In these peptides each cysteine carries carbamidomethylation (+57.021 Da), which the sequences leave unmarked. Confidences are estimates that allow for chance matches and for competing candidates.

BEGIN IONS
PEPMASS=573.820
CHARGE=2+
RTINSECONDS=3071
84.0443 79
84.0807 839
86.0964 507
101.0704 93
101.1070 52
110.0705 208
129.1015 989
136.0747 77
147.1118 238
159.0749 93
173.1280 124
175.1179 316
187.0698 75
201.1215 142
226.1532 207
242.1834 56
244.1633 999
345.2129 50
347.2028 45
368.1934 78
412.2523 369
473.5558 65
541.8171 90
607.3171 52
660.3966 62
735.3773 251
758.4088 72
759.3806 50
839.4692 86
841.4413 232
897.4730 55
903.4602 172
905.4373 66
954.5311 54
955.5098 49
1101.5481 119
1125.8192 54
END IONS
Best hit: KLM(+15.99)AFQPAPK, probability 99%
Molecular formula: C53H87N13O13S
Intensity explained: 78%
Order taken from the database: K1-L2, A4-F5, P7-A8
Explained peaks: imm(Q-NH3) (84.0443), imm(K-NH3) (84.0807), imm(L/I) (86.0964), imm(Q) (101.0704), a1 (101.1070), y1-H2O (129.1015), y1 (147.1118), y2-H2O (226.1532), b2 (242.1834), y2 (244.1633), b6^2 (368.1934), y4 (412.2523), precursor-CH4SO^2 (541.8171), b5 (607.3171), b6 (735.3773), y7 (758.4088), b8-CH4SO (839.4692), y8-CH4SO (841.4413), b8 (903.4602), y8 (905.4373), y9-CH4SO (954.5311)

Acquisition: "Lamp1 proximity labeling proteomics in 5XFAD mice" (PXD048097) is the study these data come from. Species: Mus musculus. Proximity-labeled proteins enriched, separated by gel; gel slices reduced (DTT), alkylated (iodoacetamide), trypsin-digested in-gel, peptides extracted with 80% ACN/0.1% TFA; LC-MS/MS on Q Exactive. The proteins had been digested by trypsin. Acquisition: HCD on Q Exactive.